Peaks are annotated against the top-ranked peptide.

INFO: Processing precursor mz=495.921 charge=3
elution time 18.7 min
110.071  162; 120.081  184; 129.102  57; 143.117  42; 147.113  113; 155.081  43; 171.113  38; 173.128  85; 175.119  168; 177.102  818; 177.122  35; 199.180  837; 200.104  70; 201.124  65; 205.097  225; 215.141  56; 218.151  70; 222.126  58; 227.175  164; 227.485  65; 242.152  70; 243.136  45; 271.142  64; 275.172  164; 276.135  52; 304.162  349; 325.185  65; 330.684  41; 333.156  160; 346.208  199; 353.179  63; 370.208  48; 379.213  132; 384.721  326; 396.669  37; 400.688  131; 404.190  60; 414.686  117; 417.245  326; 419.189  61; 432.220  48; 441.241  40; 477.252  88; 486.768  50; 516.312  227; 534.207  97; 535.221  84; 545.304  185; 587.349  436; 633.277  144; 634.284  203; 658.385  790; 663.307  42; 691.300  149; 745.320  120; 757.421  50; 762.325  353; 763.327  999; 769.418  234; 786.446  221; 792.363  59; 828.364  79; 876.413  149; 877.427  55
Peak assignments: 175.119 = y1, 304.162 = y2, 432.220 = y3, 545.304 = y4, 658.385 = y5, 691.300 = b5, 828.364 = b6, 414.686 = b6++, 663.307 = a5, 110.071 = H immonium, 120.081 = F immonium
Match: FREEEHLLQER, high, 99%
Modifications: none
Explained intensity: 21%
Protein: Trichohyalin (TCHH, A0A3Q1LZM5)
Species: Bos taurus
Apparently also in the isolation window: GFQAAVAAGAK (2+, m/z 495.77): 147.113 = y1, 205.097 = b2, 218.151 = y2, 275.172 = y3, 333.156 = b3, 346.208 = y4, 404.190 = b4, 417.245 = y5, 516.312 = y6, 587.349 = y7, 786.446 = y9

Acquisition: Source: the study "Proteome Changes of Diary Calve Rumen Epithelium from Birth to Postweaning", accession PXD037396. Material from Bos taurus was analysed. The sample: strain: Holstein; material: rumen epithelium. Peptides were generated by digestion with trypsin. Run on Q Exactive HF, fragmented with HCD.